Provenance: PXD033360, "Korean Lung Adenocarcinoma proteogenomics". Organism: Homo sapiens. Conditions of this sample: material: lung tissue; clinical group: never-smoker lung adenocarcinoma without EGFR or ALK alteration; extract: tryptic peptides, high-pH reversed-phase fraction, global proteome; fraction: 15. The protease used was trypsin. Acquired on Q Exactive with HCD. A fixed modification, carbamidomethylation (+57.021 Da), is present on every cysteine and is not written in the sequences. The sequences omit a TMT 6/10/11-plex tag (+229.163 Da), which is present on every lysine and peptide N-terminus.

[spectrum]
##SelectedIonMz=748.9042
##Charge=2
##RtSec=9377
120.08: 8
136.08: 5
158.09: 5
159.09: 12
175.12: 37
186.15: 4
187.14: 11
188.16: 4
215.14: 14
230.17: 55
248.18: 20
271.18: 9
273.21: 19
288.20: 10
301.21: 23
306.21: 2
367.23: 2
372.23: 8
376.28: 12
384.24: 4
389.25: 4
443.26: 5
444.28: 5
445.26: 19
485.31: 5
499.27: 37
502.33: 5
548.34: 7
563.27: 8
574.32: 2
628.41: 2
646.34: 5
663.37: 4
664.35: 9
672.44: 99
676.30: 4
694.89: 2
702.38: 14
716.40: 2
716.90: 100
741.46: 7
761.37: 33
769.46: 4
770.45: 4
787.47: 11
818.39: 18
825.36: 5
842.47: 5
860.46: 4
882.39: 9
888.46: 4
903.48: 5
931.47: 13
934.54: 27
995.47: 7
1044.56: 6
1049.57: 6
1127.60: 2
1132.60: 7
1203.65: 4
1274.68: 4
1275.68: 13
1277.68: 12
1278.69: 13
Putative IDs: {"AM[Oxidation]DFN[Deamidated]GILTIR": "almost certain, 99%"}
PTMs: oxidation on M2 and deamidation on N5; Formula: C63[13C]4H110N15[15N]O20S; Error: +2.1 ppm; Backbone bonds with an ion: 10 of 10; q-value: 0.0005; Neutral mass: 1495.794 Da; Residues the ladder does not order: none
Annotation: 716.90: precursor-CH4SO++, 672.44: y6, 230.17: tag ion, 499.27: b3-CH4SO, 175.12: y1, 761.37: b5-CH4SO, 934.54: y8, 301.21: b1, 273.21: a1, 818.39: b6-CH4SO, 931.47: b7-CH4SO, 787.47: y7, 288.20: y2, 882.39: b6, 271.18: y2-NH3, 563.27: b3, 120.08: imm F, 372.23: y3-NH3, 995.47: b7, 1132.60: y10-CH4SO, 1049.57: y9, 1044.56: b8-CH4SO, 646.34: b4-CH4SO, 825.36: b5, 158.09: y1-NH3, 485.31: y4-NH3, 502.33: y4, 769.46: y7-H2O, 384.24: b2-CH4SO, 389.25: y3, 770.45: y7-NH3